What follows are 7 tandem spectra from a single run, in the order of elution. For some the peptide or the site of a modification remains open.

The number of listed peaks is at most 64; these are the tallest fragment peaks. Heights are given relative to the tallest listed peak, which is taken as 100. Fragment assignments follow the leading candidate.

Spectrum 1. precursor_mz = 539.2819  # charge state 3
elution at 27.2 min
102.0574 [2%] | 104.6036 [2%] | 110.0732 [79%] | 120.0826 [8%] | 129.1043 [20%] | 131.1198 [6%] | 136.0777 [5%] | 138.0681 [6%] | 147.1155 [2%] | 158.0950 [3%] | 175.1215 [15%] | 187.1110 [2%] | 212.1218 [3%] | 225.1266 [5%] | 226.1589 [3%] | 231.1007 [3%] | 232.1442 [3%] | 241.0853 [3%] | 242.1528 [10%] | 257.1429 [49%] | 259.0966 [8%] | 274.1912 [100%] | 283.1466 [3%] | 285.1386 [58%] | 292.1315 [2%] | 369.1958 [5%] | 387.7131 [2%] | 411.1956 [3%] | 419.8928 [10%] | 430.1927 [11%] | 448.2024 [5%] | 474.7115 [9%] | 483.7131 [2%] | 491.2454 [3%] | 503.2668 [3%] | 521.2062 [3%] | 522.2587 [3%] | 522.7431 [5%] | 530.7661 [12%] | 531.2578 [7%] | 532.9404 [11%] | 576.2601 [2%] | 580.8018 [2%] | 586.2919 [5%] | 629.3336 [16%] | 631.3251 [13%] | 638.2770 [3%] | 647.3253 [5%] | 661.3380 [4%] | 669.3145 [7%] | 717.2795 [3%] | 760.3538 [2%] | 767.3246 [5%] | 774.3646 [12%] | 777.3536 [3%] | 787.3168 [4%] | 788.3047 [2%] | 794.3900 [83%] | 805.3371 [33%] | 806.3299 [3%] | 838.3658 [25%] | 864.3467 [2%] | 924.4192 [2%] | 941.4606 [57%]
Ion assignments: 175.12: y1 +R | 661.34: y6 | 387.71: y7++ +I | 580.80: y10++ +KEE | 629.33: y11++ +P | 419.89: y11+++ | 259.10: b2 +EE | 158.10: y1-NH3 | 241.09: b2-H2O | 102.06: a1 | 231.10: a2 | 532.94: parent-H2O+++
Possible identities:
1) EEVPKEEIGEKGDR selected as M+1, favoured

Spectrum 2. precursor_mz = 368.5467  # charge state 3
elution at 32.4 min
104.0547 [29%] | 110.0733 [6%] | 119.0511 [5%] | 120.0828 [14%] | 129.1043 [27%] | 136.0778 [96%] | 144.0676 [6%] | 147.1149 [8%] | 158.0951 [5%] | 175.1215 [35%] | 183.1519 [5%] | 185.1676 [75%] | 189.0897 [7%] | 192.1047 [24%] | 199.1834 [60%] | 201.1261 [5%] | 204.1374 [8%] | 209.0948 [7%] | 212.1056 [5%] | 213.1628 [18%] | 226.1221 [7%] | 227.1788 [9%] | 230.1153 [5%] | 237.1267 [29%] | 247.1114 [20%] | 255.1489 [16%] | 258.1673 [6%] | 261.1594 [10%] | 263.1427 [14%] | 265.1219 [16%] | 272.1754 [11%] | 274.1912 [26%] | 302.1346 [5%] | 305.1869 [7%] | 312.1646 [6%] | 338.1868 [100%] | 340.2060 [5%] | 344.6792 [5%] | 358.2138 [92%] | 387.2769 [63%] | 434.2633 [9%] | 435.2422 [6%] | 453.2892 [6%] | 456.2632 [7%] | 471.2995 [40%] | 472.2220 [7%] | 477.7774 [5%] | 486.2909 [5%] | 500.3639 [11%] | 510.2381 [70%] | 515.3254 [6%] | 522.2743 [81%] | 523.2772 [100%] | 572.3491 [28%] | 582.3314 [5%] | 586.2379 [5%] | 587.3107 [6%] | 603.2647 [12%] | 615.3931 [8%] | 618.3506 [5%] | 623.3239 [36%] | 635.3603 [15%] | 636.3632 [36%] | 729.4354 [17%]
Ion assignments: 175.12: y1 +R | 274.19: y2 +V | 387.28: y3 +L | 500.36: y4 +I | 615.39: y5 +D | 729.44: y6 +N | 486.29: y8++ +NK | 603.26: b5 | 302.13: b5++ | 158.10: y1-NH3 | 477.78: y8-NH3++ | 586.24: b5-NH3 | 104.05: immonium M
Possible identities:
1) MNKNDILVR selected as M+1, secure

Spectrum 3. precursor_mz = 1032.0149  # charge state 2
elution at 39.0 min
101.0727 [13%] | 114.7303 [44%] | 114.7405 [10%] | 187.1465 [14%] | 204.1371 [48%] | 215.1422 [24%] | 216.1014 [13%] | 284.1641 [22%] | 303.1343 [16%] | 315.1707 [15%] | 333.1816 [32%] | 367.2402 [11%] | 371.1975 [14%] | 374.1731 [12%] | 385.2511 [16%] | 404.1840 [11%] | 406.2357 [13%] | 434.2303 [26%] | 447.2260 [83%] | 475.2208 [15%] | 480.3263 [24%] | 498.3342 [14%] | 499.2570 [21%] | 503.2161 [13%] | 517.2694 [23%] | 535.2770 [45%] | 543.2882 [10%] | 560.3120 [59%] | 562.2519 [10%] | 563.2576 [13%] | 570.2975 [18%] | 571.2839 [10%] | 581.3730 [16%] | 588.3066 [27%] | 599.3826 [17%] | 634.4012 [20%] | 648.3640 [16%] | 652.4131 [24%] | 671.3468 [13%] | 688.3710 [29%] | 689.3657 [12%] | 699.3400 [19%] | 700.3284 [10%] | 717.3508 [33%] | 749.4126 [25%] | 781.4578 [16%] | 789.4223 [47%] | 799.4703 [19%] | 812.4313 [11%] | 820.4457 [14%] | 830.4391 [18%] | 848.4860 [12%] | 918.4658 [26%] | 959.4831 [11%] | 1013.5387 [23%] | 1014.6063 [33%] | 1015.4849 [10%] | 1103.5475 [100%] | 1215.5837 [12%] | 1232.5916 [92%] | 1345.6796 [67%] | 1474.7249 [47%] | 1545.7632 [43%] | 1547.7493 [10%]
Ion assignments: 204.14: y2 +GK | 333.18: y3 +E | 447.23: y4 +N | 560.31: y5 +L | 688.37: y6 +Q | 789.42: y7 +T | 918.47: y8 +E | 1103.55: y10 +AN | 1232.59: y11 +E | 1345.68: y12 +L | 1474.72: y13 +E | 1545.76: y14 +A | 215.14: b2 +LT | 517.27: b5 +SSQ | 588.31: b6 +A | 717.35: b7 +E | 830.44: b8 +L | 959.48: b9 +E | 315.17: y3-H2O | 543.29: y5-NH3 | 671.35: y6-NH3 | 1015.48: y9-NH3 | 284.16: b3-H2O | 371.20: b4-H2O | 499.26: b5-H2O | 570.30: b6-H2O | 571.28: b6-NH3 | 699.34: b7-H2O | 700.33: b7-NH3 | 812.43: b8-H2O | 187.15: a2 | 216.10: int. SQ | 303.13: int. SSQ | 374.17: int. SSQA | 404.18: int. TSSQ | 101.07: immonium Q
Possible identities:
1) LTSSQAELEANETQLNEGK selected as M+1, secure

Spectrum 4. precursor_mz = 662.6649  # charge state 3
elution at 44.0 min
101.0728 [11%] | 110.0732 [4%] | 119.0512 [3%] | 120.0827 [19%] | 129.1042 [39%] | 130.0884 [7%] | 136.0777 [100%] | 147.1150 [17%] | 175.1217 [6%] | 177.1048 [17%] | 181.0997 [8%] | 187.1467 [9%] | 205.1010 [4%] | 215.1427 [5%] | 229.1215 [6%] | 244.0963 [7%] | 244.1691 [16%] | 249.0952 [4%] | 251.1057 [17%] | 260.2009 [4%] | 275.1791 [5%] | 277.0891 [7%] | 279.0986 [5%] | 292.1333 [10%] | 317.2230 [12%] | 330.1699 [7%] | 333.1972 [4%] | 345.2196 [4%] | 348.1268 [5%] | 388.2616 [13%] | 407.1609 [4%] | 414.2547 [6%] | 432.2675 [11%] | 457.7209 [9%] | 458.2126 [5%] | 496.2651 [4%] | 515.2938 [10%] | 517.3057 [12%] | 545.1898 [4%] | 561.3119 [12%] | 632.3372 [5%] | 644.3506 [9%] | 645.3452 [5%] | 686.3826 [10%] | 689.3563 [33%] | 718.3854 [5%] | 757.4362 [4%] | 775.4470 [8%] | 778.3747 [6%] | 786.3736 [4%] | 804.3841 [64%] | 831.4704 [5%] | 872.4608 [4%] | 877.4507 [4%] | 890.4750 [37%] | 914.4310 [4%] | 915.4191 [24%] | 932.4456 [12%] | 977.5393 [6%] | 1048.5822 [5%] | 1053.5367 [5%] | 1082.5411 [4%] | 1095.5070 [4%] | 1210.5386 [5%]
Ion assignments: 147.12: y1 +K | 260.20: y2 +I | 317.22: y3 +G | 388.26: y4 +A | 517.31: y5 +E | 632.34: y6 +D | 689.36: y7 +G | 804.38: y8 +D | 932.45: y9 +Q | 1095.51: y10 +Y | 1210.54: y11 +D | 205.10: b2 +GF | 333.20: b3 +K | 432.27: b4 +V | 561.31: b5 +E | 775.45: b7 +TL | 890.48: b8 +D | 1053.54: b9 +Y | 129.10: y1-H2O | 130.09: y1-NH3 | 786.37: y8-H2O | 914.43: y9-H2O | 915.42: y9-NH3 | 457.72: y9-H2O++ | 458.21: y9-NH3++ | 414.25: b4-H2O | 644.35: b6-H2O | 757.44: b7-H2O | 872.46: b8-H2O | 177.10: a2 | 187.15: int. TL-CO | 215.14: int. TL | 229.12: int. VE | 244.10: int. QD | 292.13: int. YQ | 330.17: int. VET | 407.16: int. DYQ | 101.07: immonium Q | 120.08: immonium F | 136.08: immonium Y
Possible identities:
1) GFKVETLDYQDGDEAGIK selected as M+1, secure

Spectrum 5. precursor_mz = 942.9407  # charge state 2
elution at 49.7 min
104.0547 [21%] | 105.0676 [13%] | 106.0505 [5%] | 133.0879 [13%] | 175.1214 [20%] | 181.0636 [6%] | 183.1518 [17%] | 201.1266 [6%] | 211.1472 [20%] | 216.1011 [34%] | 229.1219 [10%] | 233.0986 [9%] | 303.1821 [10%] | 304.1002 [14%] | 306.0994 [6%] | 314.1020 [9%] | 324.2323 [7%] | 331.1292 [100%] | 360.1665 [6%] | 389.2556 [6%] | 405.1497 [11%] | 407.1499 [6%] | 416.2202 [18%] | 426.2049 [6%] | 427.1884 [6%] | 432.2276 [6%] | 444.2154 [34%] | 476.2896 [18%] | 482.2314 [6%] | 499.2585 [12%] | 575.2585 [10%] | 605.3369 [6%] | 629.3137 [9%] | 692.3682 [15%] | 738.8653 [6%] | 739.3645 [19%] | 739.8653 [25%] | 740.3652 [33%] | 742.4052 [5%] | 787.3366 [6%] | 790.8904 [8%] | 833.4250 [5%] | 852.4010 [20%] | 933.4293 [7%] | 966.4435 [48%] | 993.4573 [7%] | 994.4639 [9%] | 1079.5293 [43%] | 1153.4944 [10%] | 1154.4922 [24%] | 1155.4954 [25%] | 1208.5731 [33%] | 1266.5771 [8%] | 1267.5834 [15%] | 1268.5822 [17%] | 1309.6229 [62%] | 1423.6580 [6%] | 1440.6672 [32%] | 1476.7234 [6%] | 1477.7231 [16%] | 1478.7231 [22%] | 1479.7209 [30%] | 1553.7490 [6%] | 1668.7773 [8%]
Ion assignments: 175.12: y1 +R | 389.26: y3 +TI | 476.29: y4 +S | 605.34: y5 +E | 692.37: y6 +S | 852.40: y7 +C(cam) | 966.44: y8 +N | 1079.53: y9 +L | 1208.57: y10 +E | 1309.62: y11 +T | 1440.67: y12 +M | 1553.75: y13 +L | 1668.78: y14 +D | 216.10: b2 +SQ | 331.13: b3 +D | 444.22: b4 +L | 575.26: b5 +M | 314.10: b3-NH3 | 426.20: b4-H2O | 427.19: b4-NH3 | 787.34: b7-H2O | 416.22: a4 | 933.43: parent-H2O++ | 201.13: int. DL-CO | 229.12: int. DL | 233.10: int. MT | 360.17: int. DLM | 104.05: immonium M
Possible identities:
1) SQDLMTELNC(cam)SESTIR selected as M+1, secure

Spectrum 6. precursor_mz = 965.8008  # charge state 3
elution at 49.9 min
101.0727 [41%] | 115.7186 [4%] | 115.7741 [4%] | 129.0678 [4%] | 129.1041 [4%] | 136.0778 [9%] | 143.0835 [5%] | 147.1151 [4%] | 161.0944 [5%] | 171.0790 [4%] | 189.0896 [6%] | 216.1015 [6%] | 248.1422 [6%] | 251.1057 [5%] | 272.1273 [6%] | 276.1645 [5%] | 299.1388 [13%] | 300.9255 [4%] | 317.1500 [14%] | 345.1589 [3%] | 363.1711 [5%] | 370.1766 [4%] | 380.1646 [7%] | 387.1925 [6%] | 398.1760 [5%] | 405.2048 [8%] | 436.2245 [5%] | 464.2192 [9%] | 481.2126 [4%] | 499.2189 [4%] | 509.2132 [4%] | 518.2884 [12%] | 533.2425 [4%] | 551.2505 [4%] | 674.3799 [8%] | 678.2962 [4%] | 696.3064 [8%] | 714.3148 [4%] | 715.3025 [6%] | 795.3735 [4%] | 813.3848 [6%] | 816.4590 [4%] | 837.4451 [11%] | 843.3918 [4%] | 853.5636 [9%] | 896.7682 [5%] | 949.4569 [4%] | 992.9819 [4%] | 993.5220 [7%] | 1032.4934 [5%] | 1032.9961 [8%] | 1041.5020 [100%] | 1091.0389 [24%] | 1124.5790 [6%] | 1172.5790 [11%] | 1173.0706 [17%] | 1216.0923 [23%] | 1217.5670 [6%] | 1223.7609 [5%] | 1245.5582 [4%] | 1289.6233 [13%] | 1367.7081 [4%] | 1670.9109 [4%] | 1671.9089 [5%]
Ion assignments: 147.12: y1 +K | 405.20: y3 +EE | 518.29: y4 +I | 674.38: y6 +GV | 837.45: y7 +Y | 993.52: y9 +GV | 1124.58: y10 +M | 1367.71: y12 +KD | 949.46: y17++ | 992.98: y18++ +S | 1041.50: y19++ +P | 1091.04: y20++ +V | 1172.58: y21++ +Y | 1216.09: y22++ +S | 1289.62: y23++ +F | 189.09: b2 +TS | 317.15: b3 +Q | 464.22: b4 +F | 551.25: b5 +S | 714.31: b6 +Y | 813.38: b7 +V | 129.10: y1-H2O | 387.19: y3-H2O | 1032.49: y19-H2O++ | 1033.00: y19-NH3++ | 171.08: b2-H2O | 299.14: b3-H2O | 533.24: b5-H2O | 696.31: b6-H2O | 795.37: b7-H2O | 161.09: a2 | 436.22: a4 | 216.10: int. SQ | 251.11: int. SY | 345.16: int. SQF-H2O | 363.17: int. SQF | 370.18: int. PSGQ | 380.16: int. FSY-H2O | 398.18: int. FSY | 499.22: int. PSGQE | 101.07: immonium Q | 136.08: immonium Y | 1173.07: y21++ 13C
Possible identities:
1) TSQFSYVPSGQETDKDMGVYGVIEEK selected as M+1, secure

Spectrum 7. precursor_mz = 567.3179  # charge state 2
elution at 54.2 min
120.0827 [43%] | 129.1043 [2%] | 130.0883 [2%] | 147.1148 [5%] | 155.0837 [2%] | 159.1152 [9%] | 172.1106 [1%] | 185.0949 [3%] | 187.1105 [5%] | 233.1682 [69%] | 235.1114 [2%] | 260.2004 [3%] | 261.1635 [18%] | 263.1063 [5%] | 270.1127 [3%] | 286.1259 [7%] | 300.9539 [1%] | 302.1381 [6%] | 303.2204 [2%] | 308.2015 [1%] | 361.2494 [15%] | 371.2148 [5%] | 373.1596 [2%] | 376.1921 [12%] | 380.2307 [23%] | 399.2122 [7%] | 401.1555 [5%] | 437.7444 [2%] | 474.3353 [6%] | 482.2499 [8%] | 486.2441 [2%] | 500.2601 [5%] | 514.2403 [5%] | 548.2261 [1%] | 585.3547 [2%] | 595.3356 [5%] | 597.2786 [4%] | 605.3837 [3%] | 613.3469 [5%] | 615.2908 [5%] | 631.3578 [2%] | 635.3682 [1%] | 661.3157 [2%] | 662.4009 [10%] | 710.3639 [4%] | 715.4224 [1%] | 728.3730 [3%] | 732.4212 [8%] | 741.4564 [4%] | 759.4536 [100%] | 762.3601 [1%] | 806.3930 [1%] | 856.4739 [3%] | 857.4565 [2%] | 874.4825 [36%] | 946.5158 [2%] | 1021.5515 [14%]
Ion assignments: 147.11: y1 +K | 635.37: y5 | 732.42: y6 +P | 946.52: y8 +DV | 187.11: b2 +SV | 302.14: b3 +D | 129.10: y1-H2O | 130.09: y1-NH3 | 159.12: a2 | 120.08: immonium F
Possible identities:
1) SVDVPPIFMK selected as M+1, favoured

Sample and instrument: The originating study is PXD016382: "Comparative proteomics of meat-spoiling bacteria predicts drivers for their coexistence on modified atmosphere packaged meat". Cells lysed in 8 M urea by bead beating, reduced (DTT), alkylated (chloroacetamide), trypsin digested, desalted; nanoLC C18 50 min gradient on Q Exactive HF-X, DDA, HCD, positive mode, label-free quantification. Conditions of this sample: material: bacterial cells; medium: meat simulation medium; time: exponential growth phase. Digestion was done with trypsin. Fragmentation was carried out by HCD, with Q Exactive HF-X as the instrument.